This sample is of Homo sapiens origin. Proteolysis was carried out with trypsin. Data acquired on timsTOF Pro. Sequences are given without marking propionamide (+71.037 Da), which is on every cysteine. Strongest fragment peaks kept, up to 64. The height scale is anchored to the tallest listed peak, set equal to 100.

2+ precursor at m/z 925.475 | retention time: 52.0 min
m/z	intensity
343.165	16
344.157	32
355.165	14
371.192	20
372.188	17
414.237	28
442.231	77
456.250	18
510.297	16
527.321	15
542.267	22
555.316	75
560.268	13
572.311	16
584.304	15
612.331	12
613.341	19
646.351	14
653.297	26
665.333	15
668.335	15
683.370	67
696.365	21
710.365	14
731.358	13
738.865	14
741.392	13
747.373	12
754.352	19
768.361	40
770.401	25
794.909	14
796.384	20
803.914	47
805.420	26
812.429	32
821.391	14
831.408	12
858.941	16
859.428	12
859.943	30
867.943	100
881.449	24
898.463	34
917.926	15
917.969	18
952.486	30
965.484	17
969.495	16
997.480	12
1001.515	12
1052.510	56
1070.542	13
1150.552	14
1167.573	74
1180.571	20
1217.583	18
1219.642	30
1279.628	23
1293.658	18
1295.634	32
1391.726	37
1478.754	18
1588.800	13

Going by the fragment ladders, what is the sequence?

The precursor ion at m/z 925.475 carries charge 2+, so its neutral mass is 1848.935 Da.

We read the y series from the C-terminus, starting from water plus a proton (19.018):
y? 372.188: +353.170 = a stretch that the mass alone does not identify
y? 560.268: +188.080 = a gap that fits G + M, or S + T (order open)
y? 768.361: +208.093 = a gap that fits A + H (order open)
y? 881.449: +113.088 = L/I
y? 952.486: +71.037 = A
y? 1167.573: +215.087 = a gap that fits N + T, or Q + S (order open)
y? 1295.634: +128.061 = Q
From the last y ion up to MH+: 554.31 = a stretch that the mass alone does not identify

b ions: N-terminus first, starting mass one proton (1.007):
b? 371.192: +370.185 = a stretch that the mass alone does not identify
b? 442.231: +71.039 = A
b? 555.316: +113.085 = L/I
b? 683.370: +128.054 = Q
b? 770.401: +87.031 = S
b? 898.463: +128.062 = Q
b? 969.495: +71.032 = A
b? 1219.642: +250.147 = a gap that fits H + L/I (order open)
b? 1391.726: +172.084 = a gap that fits A + T (order open)
b? 1478.754: +87.028 = S
Gap from the last b ion to MH+ - H2O: 353.18 = a stretch that the mass alone does not identify

Across the two ladders, b 1219.642 to the complement of y 768.361: 137.05 = H
Across the two ladders, b 1219.642 to the complement of y 560.268: 71.04 = A
Across the two ladders, b 1391.726 to the complement of y 560.268: 101.04 = T

From these steps alone: [gap 370.185]ALQSQALHATS[gap 353.170]. Any L could be I.

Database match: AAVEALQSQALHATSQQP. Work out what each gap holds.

370.185 Da is AAVE, whose residues add up to 370.185.
353.170 Da is QQP, whose residues add up to 353.170.
Peptide mass: 1848.933 Da (calculated).

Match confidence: very strong
Peak labels:
- internal-QSQ, 344.157
- y3-17, 355.165
- b4, 371.192
- y3, 372.188
- a5, 414.237
- b5, 442.231
- a6, 527.321
- b6, 555.316
- y5, 560.268
- b7, 683.370
- b14^2, 696.365
- y7, 768.361
- b8, 770.401
- b16-18^2, 794.909
- y15-17^2, 796.384
- b16^2, 803.914
- b17-18^2, 858.941
- b17-17^2, 859.428
- b17^2, 867.943
- y8, 881.449
- b9, 898.463
- y9, 952.486
- b10, 969.495
- y11-17, 1150.552
- y11, 1167.573
- b12, 1219.642
- y12, 1295.634
- b14, 1391.726
- b15, 1478.754
- b16-18, 1588.800